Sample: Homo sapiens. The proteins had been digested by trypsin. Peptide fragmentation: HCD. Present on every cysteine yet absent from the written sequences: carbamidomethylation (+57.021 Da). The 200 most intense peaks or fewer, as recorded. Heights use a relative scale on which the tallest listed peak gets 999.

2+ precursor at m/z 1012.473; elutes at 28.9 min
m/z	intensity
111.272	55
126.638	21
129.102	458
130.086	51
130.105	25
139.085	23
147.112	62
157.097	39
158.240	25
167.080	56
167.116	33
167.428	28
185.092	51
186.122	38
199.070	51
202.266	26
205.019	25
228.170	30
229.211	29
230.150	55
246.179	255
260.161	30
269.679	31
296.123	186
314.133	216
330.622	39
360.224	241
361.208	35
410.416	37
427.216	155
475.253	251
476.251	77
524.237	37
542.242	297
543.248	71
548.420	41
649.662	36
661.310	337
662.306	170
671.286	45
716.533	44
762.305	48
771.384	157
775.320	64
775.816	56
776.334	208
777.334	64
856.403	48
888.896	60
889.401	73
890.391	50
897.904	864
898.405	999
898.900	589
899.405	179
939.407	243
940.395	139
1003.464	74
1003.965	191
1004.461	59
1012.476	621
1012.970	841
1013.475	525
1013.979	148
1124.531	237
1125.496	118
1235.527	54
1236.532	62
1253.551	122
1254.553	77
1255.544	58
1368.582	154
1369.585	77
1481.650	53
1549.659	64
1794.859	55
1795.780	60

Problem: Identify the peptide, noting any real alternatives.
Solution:
#1 TKPSELDQ(deam)GKYDADDNVK - 0.99

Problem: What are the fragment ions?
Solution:
129.102	y1-H2O
130.086	y1-NH3
130.105	y1-H2O isotope
147.112	y1
157.097	internal PS-CO
167.080	internal PS-H2O
185.092	internal PS
186.122	internal GK
228.170	y2-H2O
230.150	b2
246.179	y2
296.123	internal PSE-H2O
314.133	internal PSE
360.224	y3
427.216	internal PSEL
475.253	y4
542.242	internal PSELD
543.248	internal PSELD isotope
661.310	y6
671.286	internal PSELDQ(deam)
771.384	b7
776.334	y7
777.334	y7 isotope
888.896	y16-H2O++
889.401	y16-NH3++
897.904	y16++
898.405	y16++ isotope
898.900	y16++ 2nd isotope
899.405	y16++ 3rd isotope
939.407	y8
1003.464	precursor-H2O++
1003.965	precursor-NH3++
1004.461	precursor-NH3++ isotope
1012.476	precursor++
1012.970	precursor++ isotope
1013.475	precursor++ 2nd isotope
1013.979	precursor++ 3rd isotope
1124.531	y10
1235.527	y11-H2O
1236.532	y11-NH3
1253.551	y11
1254.553	y11 isotope
1368.582	y12
1369.585	y12 isotope
1481.650	y13

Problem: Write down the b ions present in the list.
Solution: b2 and b7.

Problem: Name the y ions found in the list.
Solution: y1, y2, y3, y4, y6, y7, y8, y10, y11, y12, y13 and y16.

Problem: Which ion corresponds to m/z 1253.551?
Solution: Ion y11 is the peak at m/z 1253.551: the last 11 residues (QGKYDADDNVK), charge 1+.

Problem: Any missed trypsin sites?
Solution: The enzyme failed to cut after K10, giving a count of 1.